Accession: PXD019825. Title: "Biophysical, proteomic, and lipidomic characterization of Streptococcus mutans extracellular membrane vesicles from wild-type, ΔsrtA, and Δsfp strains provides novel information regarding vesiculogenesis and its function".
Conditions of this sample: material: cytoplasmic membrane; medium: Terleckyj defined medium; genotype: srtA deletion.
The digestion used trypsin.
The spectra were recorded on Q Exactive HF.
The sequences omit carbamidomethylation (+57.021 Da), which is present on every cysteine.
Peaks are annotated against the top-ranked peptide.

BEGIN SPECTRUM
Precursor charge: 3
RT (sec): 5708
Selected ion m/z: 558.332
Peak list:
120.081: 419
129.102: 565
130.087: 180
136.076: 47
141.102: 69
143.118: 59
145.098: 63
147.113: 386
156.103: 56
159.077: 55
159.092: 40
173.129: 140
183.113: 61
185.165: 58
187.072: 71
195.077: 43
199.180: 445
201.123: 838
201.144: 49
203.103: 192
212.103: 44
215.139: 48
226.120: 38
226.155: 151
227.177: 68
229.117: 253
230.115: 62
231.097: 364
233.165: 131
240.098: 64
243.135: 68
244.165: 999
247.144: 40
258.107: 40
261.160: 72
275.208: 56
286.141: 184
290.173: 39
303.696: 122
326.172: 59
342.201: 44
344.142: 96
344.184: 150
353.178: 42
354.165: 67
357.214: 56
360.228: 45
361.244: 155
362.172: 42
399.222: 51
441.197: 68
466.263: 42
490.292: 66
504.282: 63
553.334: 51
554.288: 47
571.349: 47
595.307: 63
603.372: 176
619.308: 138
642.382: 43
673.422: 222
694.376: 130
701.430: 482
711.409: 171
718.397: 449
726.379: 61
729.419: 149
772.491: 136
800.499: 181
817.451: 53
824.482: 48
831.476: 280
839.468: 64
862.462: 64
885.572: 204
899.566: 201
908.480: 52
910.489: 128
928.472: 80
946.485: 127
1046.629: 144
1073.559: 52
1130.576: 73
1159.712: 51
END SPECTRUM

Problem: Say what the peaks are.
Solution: y6 (701.430) | y7 +V (800.499) | y8 +V (899.566) | y9 +F (1046.629) | y10 +L (1159.712) | b2 +DI (229.117) | b3 +D (344.142) | y10-18^2+ (571.349) | a2 (201.123) | int DAV (286.141) | int VLF (360.228) | int IDAV (399.222) | F immonium (120.081)

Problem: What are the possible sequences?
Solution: DIDAVLFVVPTKVTR
Probability: 0.90

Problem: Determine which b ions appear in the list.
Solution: b2 and b3.

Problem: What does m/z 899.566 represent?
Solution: m/z 899.566 is y8: the last 8 residues (VVPTKVTR), charge 1+.

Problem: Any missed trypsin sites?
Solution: 1: after K12.